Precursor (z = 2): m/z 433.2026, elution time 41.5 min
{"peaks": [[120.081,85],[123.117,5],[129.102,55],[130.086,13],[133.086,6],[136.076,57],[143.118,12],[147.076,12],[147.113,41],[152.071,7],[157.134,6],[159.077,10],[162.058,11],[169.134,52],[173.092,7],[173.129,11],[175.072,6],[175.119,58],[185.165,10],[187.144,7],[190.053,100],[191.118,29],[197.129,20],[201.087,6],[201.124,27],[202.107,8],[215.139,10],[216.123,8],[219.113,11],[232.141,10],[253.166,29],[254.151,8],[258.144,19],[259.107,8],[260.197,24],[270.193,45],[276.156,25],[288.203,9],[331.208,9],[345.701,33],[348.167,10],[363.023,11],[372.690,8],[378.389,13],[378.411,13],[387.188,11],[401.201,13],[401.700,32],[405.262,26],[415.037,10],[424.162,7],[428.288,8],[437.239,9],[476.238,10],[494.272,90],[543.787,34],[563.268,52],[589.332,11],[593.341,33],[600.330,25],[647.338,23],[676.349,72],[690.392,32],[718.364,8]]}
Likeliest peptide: [Acetyl]-M[Oxidation]LSAEEK 0.99
Modifications: acetylation on the N-terminus and oxidation on M1
Precursor error: +0.9 ppm
Intensity explained: 29%
Cleavages seen: 5 of 6
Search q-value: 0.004
Protein match: Hemoglobin fetal subunit beta (P02081)
Protein positions: 1-7
Species: Bos taurus
Precursor neutral mass: 864.391 Da
Residues whose order the peaks leave open: A4-E5
Ions assigned: [(129.102, "y1-H2O"), (130.086, "y1-NH3"), (147.113, "y1"), (162.058, "a1"), (190.053, "b1"), (258.144, "y2-H2O"), (276.156, "y2"), (387.188, "y3-H2O"), (401.201, "precursor-CH4SO++"), (476.238, "y4"), (563.268, "y5"), (676.349, "y6")]

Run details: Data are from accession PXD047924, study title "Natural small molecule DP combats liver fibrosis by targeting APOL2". Biological source: Homo sapiens. Conditions of this sample: strain: LX-2; material: hepatic stellate cell lysate (in vitro labeling); comparison: 20 µM DP-PT probe versus 20 µM DP-PT probe plus 100 µM DP. Proteolysis was carried out with trypsin. Instrument: Q Exactive, HCD.